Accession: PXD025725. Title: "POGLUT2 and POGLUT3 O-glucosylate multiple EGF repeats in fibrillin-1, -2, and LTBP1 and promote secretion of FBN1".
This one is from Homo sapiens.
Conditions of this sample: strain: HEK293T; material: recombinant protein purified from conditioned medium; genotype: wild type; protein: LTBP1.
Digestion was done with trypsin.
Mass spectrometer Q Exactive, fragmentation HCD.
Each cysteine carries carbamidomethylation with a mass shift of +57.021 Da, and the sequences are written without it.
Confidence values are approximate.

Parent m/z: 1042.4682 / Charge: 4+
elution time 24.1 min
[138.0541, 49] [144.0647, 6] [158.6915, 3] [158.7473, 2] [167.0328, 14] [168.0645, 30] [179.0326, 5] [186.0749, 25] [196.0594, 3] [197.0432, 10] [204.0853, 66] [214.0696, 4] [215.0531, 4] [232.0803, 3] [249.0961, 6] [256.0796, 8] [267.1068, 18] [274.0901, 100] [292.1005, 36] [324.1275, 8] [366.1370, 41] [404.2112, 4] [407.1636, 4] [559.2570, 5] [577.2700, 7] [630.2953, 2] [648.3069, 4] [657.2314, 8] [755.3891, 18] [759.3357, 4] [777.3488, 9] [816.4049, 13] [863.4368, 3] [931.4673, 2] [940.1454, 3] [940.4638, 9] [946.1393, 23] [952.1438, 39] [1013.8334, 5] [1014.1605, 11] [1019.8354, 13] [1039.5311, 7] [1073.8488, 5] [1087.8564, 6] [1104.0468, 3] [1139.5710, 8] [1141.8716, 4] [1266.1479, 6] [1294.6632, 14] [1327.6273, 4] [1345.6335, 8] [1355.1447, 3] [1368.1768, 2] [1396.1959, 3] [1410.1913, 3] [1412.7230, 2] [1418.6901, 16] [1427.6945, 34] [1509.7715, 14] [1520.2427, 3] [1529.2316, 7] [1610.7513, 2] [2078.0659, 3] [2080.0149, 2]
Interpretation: unknown
Observed mass: 4165.844 Da